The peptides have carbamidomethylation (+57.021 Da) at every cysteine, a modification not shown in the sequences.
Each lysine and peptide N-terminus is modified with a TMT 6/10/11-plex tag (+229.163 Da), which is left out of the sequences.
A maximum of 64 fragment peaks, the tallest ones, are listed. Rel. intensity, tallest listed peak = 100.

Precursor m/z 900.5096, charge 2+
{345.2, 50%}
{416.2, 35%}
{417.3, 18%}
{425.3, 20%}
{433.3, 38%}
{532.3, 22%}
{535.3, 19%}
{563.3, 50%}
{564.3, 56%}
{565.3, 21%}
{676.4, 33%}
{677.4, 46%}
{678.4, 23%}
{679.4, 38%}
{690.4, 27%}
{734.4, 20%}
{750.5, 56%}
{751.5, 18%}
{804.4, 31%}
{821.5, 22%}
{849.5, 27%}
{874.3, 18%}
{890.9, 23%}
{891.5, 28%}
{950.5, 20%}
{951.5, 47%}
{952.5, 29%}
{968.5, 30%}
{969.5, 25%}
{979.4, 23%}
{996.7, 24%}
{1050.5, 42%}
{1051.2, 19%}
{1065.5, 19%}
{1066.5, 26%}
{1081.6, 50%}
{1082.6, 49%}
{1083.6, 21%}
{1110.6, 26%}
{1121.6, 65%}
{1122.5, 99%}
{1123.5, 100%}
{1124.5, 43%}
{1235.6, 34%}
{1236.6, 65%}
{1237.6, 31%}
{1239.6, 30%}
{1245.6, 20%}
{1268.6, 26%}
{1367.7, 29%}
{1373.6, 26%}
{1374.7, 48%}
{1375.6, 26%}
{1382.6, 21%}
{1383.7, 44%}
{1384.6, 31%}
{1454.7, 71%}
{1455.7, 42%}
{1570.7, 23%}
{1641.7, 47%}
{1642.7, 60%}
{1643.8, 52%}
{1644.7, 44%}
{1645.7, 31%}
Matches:
1. TVMENFVAFVGK	99%
Modifications: only the fixed ones | Formula: C78[13C]8H136N16[15N]2O21S | Mass error: -0.6 ppm | Matched intensity: 27% | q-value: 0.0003
Peak identities: y6^2 425.3; y2 433.3; y3 532.3; y4 679.4; b4 690.4; y5 750.5; y5 iso1 751.5; b5 804.4; y6 849.5; prec-H2O^2 891.5; b6 951.5; b6 iso1 952.5; y7 996.7; b7 1050.5; y8 1110.6; b8 1121.6; y9 1239.6; b9 1268.6; b10 1367.7

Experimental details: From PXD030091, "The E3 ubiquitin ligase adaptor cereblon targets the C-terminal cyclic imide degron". Organisms in this study: Homo sapiens and Bos taurus. Sample conditions: material: eye lens; extract: tryptic peptides, high-pH reversed-phase fraction; fraction: 4. Enzymatic digestion was performed using trypsin. Instrument = Orbitrap Fusion Lumos; fragmentation = CID. Fragment tolerance: 0.5 m/z.